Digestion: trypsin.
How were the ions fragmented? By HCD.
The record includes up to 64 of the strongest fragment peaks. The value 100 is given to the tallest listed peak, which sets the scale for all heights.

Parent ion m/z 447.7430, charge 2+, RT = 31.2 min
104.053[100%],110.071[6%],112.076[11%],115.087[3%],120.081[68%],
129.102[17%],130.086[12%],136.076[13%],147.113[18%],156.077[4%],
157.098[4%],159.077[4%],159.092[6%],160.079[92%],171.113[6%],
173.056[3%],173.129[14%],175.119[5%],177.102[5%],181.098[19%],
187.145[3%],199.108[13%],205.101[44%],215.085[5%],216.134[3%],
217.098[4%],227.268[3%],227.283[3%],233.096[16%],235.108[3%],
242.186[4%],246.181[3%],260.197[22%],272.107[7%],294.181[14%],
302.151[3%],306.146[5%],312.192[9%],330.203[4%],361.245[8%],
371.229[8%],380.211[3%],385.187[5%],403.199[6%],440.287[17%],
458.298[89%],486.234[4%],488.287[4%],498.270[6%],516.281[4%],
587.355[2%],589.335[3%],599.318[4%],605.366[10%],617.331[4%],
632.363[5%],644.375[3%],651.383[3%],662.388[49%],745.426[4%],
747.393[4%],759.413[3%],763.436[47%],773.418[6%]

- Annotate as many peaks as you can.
  147.113 -> y1 +K, 260.197 -> y2 +L, 361.245 -> y3 +T, 458.298 -> y4 +P, 605.366 -> y5 +F, 662.388 -> y6 +G, 763.436 -> y7 +T, 233.096 -> b2 +MT, 129.102 -> y1-H2O, 130.086 -> y1-NH3, 242.186 -> y2-H2O, 440.287 -> y4-H2O, 587.355 -> y5-H2O, 294.181 -> y5-H2O++, 644.375 -> y6-H2O, 745.426 -> y7-H2O, 215.085 -> b2-H2O, 272.107 -> b3-H2O, 205.101 -> a2, 159.077 -> internal TG, 171.113 -> internal PT-CO, 181.098 -> internal PT-H2O, 199.108 -> internal PT, 302.151 -> internal GFP, 306.146 -> internal TGF, 312.192 -> internal PTL, 403.199 -> internal TGFP, 104.053 -> M immonium, 120.081 -> F immonium

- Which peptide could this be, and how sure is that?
  MTGFPTLK, 0.99